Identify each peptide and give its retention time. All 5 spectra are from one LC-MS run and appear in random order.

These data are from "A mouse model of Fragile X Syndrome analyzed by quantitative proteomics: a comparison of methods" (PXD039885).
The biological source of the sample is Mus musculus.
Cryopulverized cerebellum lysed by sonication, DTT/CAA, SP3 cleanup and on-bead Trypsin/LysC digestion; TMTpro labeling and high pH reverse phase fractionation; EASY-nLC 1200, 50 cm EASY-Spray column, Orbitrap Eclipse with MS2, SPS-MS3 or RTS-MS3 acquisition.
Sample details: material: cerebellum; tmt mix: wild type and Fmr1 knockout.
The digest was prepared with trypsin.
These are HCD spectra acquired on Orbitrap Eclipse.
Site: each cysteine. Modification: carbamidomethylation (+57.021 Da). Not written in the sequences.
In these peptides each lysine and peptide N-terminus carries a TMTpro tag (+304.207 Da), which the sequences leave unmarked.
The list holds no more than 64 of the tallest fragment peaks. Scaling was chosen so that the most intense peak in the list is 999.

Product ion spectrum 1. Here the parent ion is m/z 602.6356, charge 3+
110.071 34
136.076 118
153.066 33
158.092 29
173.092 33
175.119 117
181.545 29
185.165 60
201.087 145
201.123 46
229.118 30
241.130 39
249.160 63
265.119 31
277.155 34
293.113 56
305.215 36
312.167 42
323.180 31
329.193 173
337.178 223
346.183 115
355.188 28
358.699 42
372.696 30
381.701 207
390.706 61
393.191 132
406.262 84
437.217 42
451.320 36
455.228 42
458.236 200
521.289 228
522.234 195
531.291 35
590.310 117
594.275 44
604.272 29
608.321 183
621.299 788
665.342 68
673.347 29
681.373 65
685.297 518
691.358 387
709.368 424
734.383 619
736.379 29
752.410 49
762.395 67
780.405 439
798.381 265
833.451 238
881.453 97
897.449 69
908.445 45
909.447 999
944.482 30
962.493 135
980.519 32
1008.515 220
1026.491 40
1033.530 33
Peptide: TDSTAEVIYEAM[Oxidation]R (firm)
Fragment ions:
* 136.076 = immonium Y
* 153.066 = y2-NH3++
* 158.092 = y1-NH3
* 173.092 = int TA
* 175.119 = y1
* 201.087 = int AE
* 201.123 = int EV-CO
* 229.118 = int EV
* 249.160 = int IY-CO
* 265.119 = int YE-CO
* 277.155 = int IY
* 293.113 = int YE
* 305.215 = tag ion
* 329.193 = y3-CH4SO
* 393.191 = y3
* 406.262 = b1
* 458.236 = y4-CH4SO
* 521.289 = b2
* 522.234 = y4
* 590.310 = b3-H2O
* 608.321 = b3
* 621.299 = y5-CH4SO
* 681.373 = a4
* 685.297 = y5
* 691.358 = b4-H2O
* 709.368 = b4
* 734.383 = y6-CH4SO
* 752.410 = a5
* 762.395 = b5-H2O
* 780.405 = b5
* 798.381 = y6
* 833.451 = y7-CH4SO
* 881.453 = a6
* 897.449 = y7
* 909.447 = b6
* 962.493 = y8-CH4SO
* 980.519 = a7
* 1008.515 = b7
* 1026.491 = y8
* 1033.530 = y9-CH4SO
Retention time: 40.4 min

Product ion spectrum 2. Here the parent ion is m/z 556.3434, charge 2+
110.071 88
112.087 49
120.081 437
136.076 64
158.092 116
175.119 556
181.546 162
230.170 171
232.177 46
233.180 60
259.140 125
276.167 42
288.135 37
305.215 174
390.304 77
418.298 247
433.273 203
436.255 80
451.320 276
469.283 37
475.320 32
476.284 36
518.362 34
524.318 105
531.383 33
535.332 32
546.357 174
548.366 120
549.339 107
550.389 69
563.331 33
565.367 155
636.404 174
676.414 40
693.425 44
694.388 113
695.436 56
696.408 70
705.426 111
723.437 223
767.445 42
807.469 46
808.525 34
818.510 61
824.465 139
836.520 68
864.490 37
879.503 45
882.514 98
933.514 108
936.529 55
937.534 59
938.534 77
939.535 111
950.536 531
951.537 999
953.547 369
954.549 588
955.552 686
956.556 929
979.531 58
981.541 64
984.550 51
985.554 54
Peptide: LFASLTR (firm)
Fragment ions:
* 112.087 = immonium R-NH3
* 120.081 = immonium F
* 158.092 = y1-NH3
* 175.119 = y1
* 259.140 = y2-NH3
* 276.167 = y2
* 305.215 = tag ion
* 390.304 = a1
* 418.298 = b1
* 476.284 = y4
* 565.367 = b2
* 636.404 = b3
* 694.388 = y6
* 695.436 = a4
* 705.426 = b4-H2O
* 723.437 = b4
* 808.525 = a5
* 818.510 = b5-H2O
* 836.520 = b5
Retention time: 49.5 min

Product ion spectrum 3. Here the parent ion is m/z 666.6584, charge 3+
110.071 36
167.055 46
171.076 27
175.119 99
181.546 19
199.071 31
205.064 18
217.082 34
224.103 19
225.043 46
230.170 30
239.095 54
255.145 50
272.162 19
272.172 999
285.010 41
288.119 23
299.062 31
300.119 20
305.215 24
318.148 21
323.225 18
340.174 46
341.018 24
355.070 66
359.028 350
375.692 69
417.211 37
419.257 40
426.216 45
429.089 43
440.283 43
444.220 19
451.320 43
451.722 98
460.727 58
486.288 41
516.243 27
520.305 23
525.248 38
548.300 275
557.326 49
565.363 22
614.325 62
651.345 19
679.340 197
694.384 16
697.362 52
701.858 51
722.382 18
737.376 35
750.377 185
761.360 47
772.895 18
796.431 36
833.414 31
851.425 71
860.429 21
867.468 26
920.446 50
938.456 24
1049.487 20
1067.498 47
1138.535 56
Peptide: NEMATSEAVM[Oxidation]GLGDPR (firm)
Fragment ions:
* 175.119 = y1
* 199.071 = int SE-H2O
* 205.064 = int M[Oxidation]G
* 217.082 = int SE
* 255.145 = y2-NH3
* 272.172 = y2
* 288.119 = int SEA
* 305.215 = tag ion
* 318.148 = int AVM[Oxidation]
* 419.257 = b1
* 444.220 = y4
* 520.305 = a2
* 548.300 = b2
* 614.325 = y6
* 651.345 = a3
* 679.340 = b3
* 697.362 = y7-CH4SO
* 722.382 = a4
* 750.377 = b4
* 761.360 = y7
* 796.431 = y8-CH4SO
* 833.414 = b5-H2O
* 851.425 = b5
* 860.429 = y8
* 867.468 = y9-CH4SO
* 920.446 = b6-H2O
* 938.456 = b6
* 1049.487 = b7-H2O
* 1067.498 = b7
* 1138.535 = b8
Retention time: 39.3 min

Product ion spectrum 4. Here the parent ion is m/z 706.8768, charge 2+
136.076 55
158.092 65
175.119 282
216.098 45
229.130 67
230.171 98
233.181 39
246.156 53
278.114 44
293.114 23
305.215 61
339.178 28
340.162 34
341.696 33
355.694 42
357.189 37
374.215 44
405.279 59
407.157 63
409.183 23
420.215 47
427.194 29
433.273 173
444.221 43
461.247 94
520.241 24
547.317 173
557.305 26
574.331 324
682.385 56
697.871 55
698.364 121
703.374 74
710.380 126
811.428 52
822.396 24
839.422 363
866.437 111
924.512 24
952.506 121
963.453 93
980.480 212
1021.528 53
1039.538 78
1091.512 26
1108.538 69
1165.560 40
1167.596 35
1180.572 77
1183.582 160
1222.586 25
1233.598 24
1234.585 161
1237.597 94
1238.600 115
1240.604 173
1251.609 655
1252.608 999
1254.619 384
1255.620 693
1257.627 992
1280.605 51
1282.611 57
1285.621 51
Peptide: QNYELSQAR (firm)
Fragment ions:
* 136.076 = immonium Y
* 158.092 = y1-NH3
* 175.119 = y1
* 229.130 = y2-NH3
* 246.156 = y2
* 305.215 = tag ion
* 357.189 = y3-NH3
* 374.215 = y3
* 405.279 = a1
* 407.157 = int NYE
* 433.273 = b1
* 444.221 = y4-NH3
* 461.247 = y4
* 520.241 = int NYEL
* 547.317 = b2
* 557.305 = y5-NH3
* 574.331 = y5
* 682.385 = a3
* 697.871 = prec-H2O++
* 698.364 = prec-NH3++
* 703.374 = y6
* 710.380 = b3
* 811.428 = a4
* 822.396 = b4-NH3
* 839.422 = b4
* 866.437 = y7
* 924.512 = a5
* 952.506 = b5
* 963.453 = y8-NH3
* 980.480 = y8
* 1021.528 = b6-H2O
* 1039.538 = b6
* 1167.596 = b7
Retention time: 28.7 min

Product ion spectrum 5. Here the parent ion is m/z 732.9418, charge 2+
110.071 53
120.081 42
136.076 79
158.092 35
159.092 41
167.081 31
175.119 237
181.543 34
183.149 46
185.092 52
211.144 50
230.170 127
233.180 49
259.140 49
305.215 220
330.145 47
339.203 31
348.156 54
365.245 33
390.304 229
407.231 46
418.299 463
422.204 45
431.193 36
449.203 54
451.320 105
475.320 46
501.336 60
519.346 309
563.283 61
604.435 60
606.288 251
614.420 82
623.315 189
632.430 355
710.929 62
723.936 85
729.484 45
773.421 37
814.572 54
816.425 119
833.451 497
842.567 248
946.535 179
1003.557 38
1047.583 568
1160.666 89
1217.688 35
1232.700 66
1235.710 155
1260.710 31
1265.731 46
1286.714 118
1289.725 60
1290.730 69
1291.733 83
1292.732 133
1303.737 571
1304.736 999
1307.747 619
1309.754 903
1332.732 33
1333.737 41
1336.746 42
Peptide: ITLPLPSYTR (firm)
Fragment ions:
* 136.076 = immonium Y
* 158.092 = y1-NH3
* 167.081 = int PS-H2O
* 175.119 = y1
* 183.149 = int LP-CO
* 185.092 = int PS
* 211.144 = int LP
* 259.140 = y2-NH3
* 305.215 = tag ion
* 330.145 = int PSY-H2O
* 348.156 = int PSY
* 390.304 = a1
* 418.299 = b1
* 422.204 = y3-NH3
* 449.203 = int PSYT
* 501.336 = b2-H2O
* 519.346 = b2
* 604.435 = a3
* 606.288 = y5-NH3
* 614.420 = b3-H2O
* 623.315 = y5
* 632.430 = b3
* 723.936 = prec-H2O++
* 729.484 = b4
* 814.572 = a5
* 816.425 = y7-NH3
* 833.451 = y7
* 842.567 = b5
* 946.535 = y8
* 1047.583 = y9
Retention time: 53.3 min